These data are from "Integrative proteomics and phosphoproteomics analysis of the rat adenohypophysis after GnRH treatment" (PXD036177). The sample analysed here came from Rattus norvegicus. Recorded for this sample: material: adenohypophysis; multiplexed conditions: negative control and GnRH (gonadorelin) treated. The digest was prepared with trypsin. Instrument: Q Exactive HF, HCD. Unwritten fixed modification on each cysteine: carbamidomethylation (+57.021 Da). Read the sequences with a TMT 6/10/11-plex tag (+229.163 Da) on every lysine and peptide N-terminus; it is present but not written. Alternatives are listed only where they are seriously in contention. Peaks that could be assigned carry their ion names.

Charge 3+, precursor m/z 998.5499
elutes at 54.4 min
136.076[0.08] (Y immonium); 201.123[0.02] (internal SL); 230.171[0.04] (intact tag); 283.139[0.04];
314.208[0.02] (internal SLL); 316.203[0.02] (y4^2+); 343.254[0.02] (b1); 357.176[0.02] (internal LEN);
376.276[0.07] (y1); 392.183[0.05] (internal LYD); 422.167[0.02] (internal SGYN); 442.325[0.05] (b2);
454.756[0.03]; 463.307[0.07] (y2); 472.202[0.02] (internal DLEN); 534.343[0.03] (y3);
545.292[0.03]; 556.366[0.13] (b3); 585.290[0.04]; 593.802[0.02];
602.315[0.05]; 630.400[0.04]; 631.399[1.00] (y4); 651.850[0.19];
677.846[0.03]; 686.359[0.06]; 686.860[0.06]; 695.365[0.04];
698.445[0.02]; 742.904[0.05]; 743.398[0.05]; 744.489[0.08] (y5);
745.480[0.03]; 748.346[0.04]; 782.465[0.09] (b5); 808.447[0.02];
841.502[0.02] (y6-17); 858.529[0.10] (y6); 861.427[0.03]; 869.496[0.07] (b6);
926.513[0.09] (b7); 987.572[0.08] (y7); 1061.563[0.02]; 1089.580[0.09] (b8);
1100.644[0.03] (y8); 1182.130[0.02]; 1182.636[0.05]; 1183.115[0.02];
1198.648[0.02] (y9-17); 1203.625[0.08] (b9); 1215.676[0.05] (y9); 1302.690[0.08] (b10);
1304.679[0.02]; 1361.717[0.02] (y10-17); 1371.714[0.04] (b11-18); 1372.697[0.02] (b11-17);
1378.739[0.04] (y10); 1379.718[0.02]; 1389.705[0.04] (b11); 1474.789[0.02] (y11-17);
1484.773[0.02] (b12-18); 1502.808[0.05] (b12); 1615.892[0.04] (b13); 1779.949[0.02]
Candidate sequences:
1. LVNPESGYNVSLLYDLENLPASK (99%)
Molecular formula: C130[13C]8H219N29[15N]2O42
Monoisotopic mass: 2992.6163 Da
Precursor mass error: +3.9 ppm
Intensity explained: 74%
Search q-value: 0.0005
Specificity: one end was not made by the enzyme
Residues whose order the peaks leave open: P4-E5